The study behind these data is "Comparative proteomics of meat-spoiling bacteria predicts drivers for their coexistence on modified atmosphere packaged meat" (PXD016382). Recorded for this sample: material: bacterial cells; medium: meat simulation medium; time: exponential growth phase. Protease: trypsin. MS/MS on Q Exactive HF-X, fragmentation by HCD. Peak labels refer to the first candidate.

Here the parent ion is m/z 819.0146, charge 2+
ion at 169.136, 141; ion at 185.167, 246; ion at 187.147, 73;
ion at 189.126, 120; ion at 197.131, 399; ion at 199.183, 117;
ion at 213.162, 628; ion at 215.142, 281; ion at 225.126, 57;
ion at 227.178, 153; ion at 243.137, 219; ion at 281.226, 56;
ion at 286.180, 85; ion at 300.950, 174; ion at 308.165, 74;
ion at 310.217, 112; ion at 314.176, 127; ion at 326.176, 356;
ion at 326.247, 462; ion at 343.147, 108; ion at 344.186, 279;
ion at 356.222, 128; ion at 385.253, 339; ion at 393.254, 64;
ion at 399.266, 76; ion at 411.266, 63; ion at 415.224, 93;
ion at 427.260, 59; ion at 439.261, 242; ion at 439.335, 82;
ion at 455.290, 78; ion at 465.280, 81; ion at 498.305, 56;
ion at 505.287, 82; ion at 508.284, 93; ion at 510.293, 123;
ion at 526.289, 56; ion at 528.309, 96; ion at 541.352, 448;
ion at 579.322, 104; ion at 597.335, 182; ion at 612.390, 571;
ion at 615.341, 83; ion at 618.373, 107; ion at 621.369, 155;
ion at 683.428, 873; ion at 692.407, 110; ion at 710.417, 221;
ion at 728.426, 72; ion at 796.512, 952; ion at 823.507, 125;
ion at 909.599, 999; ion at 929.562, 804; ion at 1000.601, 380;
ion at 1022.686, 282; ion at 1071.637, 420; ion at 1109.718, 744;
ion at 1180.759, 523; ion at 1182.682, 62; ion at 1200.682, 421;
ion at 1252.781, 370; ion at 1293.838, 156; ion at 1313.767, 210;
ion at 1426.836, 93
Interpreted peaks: y_2 189.126; y_4 385.253; y_5 541.352; y_6 612.390; y_7 683.428; y_8 796.512; y_9 909.599; y_10 1022.686; y_11 1109.718; y_12 1180.759; y_13 1293.838; b_2 243.137; b_3 344.186; b_5 528.309; b_6 615.341; b_7 728.426; b_12 1252.781; b_2-H2O 225.126; b_3-H2O 326.176; b_4-H2O 439.261; b_5-H2O 510.293; b_6-H2O 597.335; b_7-H2O 710.417; b_8-H2O 823.507; b_12-NH3^2+ 618.373; a_2 215.142; internal PV-CO 169.136; internal VI-CO 185.167; internal PV 197.131; internal LI-CO 199.183; internal VI 213.162; internal LI 227.178; internal TLA 286.180; internal PVI 310.217; internal LTLA 399.266
Peptide: ELTLASLILAARPVIG, probability 99%
Mods: none | Chemical formula: C75H133N19O21 | Precursor error: +13.6 ppm | Matched intensity: 69% | Bond coverage: 12 of 15 | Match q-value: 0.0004 | Observed mass: 1636.015 Da | Order taken from the database: E1-L2, P13-V14, I15-G16